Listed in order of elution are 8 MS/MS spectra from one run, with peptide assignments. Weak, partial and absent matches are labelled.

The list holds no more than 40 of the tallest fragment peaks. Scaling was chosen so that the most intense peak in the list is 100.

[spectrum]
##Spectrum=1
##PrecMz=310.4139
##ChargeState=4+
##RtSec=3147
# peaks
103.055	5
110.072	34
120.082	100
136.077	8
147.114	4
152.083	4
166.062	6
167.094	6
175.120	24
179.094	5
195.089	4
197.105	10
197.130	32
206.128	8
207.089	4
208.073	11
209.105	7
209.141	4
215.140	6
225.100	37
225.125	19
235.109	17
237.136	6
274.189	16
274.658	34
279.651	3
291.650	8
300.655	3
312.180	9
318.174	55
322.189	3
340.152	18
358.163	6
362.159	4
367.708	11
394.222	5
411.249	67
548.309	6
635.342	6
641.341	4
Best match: ELDFVSHHVR
Conf.: 0.99
From protein: Nucleobindin-1 (NUCB1, Q02818) | Position in protein: 88-97
Matched peaks: 175.120: y1; 274.189: y2; 411.249: y3; 206.128: y3 2+; 548.309: y4; 274.658: y4 2+; 635.342: y5; 318.174: y5 2+; 367.708: y6 2+; 358.163: b3; 394.222: y3-NH3; 225.125: b2-H2O; 340.152: b3-H2O; 215.140: a2; 197.105: int. SH-CO; 207.089: int. SH-H2O; 209.141: int. HV-CO; 225.100: int. SH; 237.136: int. HV; 362.159: int. SHH; 110.072: imm(H); 120.082: imm(F)

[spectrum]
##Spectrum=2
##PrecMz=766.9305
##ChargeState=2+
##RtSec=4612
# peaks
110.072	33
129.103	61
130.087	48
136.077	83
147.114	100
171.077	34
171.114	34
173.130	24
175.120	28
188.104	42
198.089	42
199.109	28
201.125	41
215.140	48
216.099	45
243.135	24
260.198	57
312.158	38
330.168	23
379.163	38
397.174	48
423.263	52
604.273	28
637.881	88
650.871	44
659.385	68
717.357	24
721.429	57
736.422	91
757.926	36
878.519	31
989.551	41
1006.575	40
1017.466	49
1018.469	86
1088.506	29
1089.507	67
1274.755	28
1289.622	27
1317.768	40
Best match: QSPTLQRN(deam)ALYIK
Conf.: 0.65
Alternative assignments: QSPTLQR(cit)NALYIK, 0.30
The site of the modification is ambiguous.
From protein: Ubiquitin carboxyl-terminal hydrolase 14 (USP14, P54578) | Position in protein: 301-313
Matched peaks for the leading candidate: 147.114: y1; 260.198: y2; 423.263: y3; 878.519: y7; 1006.575: y8; 1317.768: y11; 659.385: y11 2+; 216.099: b2; 129.103: y1-H2O; 130.087: y1-NH3; 989.551: y8-NH3; 650.871: y11-NH3 2+; 198.089: b2-H2O; 397.174: b4-NH3; 188.104: a2; 757.926: prec-H2O 2+; 171.114: int. PT-CO; 199.109: int. PT; 215.140: int. TL; 136.077: imm(Y)
Likely interfering peptide: ELSLAGNELGDEGAR, 2+, precursor 765.88. Ions: 175.120: y1; 243.135: b2; 330.168: b3; 604.273: y6; 717.357: y7; 1017.466: y10; 1088.506: y11

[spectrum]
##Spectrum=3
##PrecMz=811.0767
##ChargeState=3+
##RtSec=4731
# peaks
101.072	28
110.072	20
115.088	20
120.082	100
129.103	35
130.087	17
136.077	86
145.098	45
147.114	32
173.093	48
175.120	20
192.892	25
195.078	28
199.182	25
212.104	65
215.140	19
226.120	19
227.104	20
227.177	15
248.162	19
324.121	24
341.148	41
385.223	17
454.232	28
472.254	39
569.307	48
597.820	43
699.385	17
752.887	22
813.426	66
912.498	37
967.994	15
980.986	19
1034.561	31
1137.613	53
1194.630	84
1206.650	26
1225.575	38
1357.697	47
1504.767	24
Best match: NPEITTN(deam)RFYGPQVNNISHTK
Conf.: 0.50
Alternative assignments: NPEITTNR(cit)FYGPQVNNISHTK, 0.50
The site of the modification is ambiguous.
From protein: Actin nucleation-promoting factor WASL (WASL, O00401) | Position in protein: 166-186
Matched peaks for the leading candidate: 147.114: y1; 248.162: y2; 385.223: y3; 472.254: y4; 699.385: y6; 813.426: y7; 912.498: y8; 1137.613: y10; 569.307: y10 2+; 1194.630: y11; 597.820: y11 2+; 1357.697: y12; 1504.767: y13; 752.887: y13 2+; 212.104: b2; 341.148: b3; 454.232: b4; 129.103: y1-H2O; 130.087: y1-NH3; 980.986: y17-NH3 2+; 195.078: b2-NH3; 324.121: b3-NH3; 215.140: int. IT; 226.120: int. PQ; 227.104: int. PE; 101.072: imm(Q); 110.072: imm(H); 120.082: imm(F); 136.077: imm(Y)

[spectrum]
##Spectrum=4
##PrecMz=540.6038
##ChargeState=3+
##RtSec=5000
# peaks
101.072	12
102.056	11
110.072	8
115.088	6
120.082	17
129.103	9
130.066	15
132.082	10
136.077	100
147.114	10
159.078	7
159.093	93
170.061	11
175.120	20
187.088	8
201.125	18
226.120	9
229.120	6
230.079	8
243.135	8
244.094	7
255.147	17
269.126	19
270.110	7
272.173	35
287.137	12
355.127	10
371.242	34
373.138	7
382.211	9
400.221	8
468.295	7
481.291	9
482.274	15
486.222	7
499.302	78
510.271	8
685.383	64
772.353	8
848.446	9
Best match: ER(cit)IEQDYWQVPR
Conf.: 0.60
Alternative assignments: ERIEQ(deam)DYWQVPR, 0.40
The site of the modification is ambiguous.
From protein: Guanylate-binding protein 6 (GBP6, Q6ZN66) | Position in protein: 440-451
Matched peaks for the leading candidate: 175.120: y1; 272.173: y2; 371.242: y3; 499.302: y4; 685.383: y5; 848.446: y6; 287.137: b2; 400.221: b3; 772.353: b6; 255.147: y2-NH3; 481.291: y4-H2O; 482.274: y4-NH3; 269.126: b2-H2O; 270.110: b2-NH3; 382.211: b3-H2O; 102.056: a1; 243.135: int. IE; 244.094: int. QD; 355.127: int. EQD-H2O; 373.138: int. EQD; 486.222: int. IEQD; 101.072: imm(Q); 136.077: imm(Y); 159.093: imm(W)

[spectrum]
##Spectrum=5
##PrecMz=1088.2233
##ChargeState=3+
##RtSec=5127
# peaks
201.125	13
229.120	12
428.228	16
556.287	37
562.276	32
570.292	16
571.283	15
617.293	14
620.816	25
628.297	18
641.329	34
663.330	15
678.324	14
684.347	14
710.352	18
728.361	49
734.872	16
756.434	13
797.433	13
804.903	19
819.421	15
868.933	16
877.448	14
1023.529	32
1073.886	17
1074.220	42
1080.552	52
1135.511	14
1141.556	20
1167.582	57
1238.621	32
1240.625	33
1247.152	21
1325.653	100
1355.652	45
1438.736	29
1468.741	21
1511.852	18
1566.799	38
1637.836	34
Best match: LPSGSGAASPTGSAVDIR(cit)AGAISASGPELQGAGHSK
Conf.: 0.99
From protein: Neuroblast differentiation-associated protein AHNAK (AHNAK, Q09666) | Position in protein: 208-243
Matched peaks: 428.228: y4; 556.287: y6; 684.347: y7; 797.433: y8; 1023.529: y10; 1080.552: y11; 1167.582: y12; 1238.621: y13; 1325.653: y14; 663.330: y14 2+; 1438.736: y15; 1566.799: y17; 1637.836: y18; 819.421: y18 2+; 570.292: b7; 641.329: b8; 728.361: b9; 1141.556: b14; 1240.625: b15; 1355.652: b16; 1468.741: b17; 877.448: b20 2+; 710.352: b9-H2O; 804.903: b18-NH3 2+; 868.933: b20-NH3 2+; 201.125: int. IS; 229.120: int. DI

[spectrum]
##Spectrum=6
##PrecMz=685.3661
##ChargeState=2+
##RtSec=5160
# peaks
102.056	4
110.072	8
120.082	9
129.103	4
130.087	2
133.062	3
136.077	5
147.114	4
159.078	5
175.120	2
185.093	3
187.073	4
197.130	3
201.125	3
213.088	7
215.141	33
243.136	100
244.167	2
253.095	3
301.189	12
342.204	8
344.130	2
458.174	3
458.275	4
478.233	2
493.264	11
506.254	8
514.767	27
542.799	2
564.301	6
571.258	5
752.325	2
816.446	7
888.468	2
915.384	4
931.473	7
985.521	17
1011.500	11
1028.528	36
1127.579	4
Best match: LEVPDMN(deam)IRGPK
Conf.: 0.80
Alternative assignments: LEVPDMNIR(cit)GPK, 0.15
The site of the modification is ambiguous.
From protein: Neuroblast differentiation-associated protein AHNAK (AHNAK, Q09666) | Position in protein: 2482-2493
Matched peaks for the leading candidate: 147.114: y1; 244.167: y2; 301.189: y3; 816.446: y7; 931.473: y8; 1028.528: y9; 514.767: y9 2+; 564.301: y10 2+; 243.136: b2; 342.204: b3; 129.103: y1-H2O; 130.087: y1-NH3; 1011.500: y9-NH3; 506.254: y9-NH3 2+; 215.141: a2; 185.093: int. PD-CO; 197.130: int. VP; 213.088: int. PD; 344.130: int. PDM; 102.056: imm(E)

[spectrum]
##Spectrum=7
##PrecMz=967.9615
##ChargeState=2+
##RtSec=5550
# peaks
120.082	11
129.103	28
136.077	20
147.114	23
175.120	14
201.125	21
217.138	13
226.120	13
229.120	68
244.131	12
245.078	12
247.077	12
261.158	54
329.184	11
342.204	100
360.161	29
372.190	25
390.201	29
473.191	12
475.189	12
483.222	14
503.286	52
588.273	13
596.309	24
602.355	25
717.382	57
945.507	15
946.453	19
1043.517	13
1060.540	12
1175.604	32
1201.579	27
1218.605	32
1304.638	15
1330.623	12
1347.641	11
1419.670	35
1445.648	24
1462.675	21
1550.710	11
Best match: LDLMDEGTDAR(cit)DVLENK
Conf.: 0.99
Matched peaks: 147.114: y1; 261.158: y2; 390.201: y3; 503.286: y4; 602.355: y5; 717.382: y6; 945.507: y8; 1060.540: y9; 1218.605: y11; 1347.641: y12; 1462.675: y13; 229.120: b2; 342.204: b3; 588.273: b5; 129.103: y1-H2O; 244.131: y2-NH3; 372.190: y3-H2O; 1043.517: y9-NH3; 1201.579: y11-NH3; 1330.623: y12-NH3; 1445.648: y13-NH3; 201.125: a2; 245.078: int. DE; 247.077: int. MD; 360.161: int. DLM; 475.189: int. DLMD

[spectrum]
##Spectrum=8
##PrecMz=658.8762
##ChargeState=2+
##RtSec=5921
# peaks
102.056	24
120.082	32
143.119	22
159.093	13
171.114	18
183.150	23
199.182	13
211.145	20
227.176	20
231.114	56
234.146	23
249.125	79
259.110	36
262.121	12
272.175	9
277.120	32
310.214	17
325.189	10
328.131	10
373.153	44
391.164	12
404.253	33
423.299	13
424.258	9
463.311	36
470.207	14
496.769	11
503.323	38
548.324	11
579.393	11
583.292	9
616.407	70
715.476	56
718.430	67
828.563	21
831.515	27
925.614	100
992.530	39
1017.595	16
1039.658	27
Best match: EFNPLVIVGLSK as its M+1 isotope
Conf.: 0.90
From protein: Coagulation factor V (F5, P12259) | Position in protein: 1506-1517
Matched peaks: 234.146: y2; 404.253: y4; 503.323: y5; 616.407: y6; 715.476: y7; 828.563: y8; 925.614: y9; 463.311: y9 2+; 1039.658: y10; 277.120: b2; 391.164: b3; 259.110: b2-H2O; 373.153: b3-H2O; 470.207: b4-H2O; 583.292: b5-H2O; 102.056: a1; 249.125: a2; 143.119: int. GL-CO; 171.114: int. GL; 183.150: int. PL-CO; 211.145: int. PL; 262.121: int. FN; 310.214: int. PLV; 325.189: int. NPL; 423.299: int. PLVI; 424.258: int. NPLV; 579.393: int. PLVIVG; 120.082: imm(F)

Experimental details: Organism of origin: Homo sapiens. The proteins were cleaved with trypsin. Method used for fragmentation: HCD.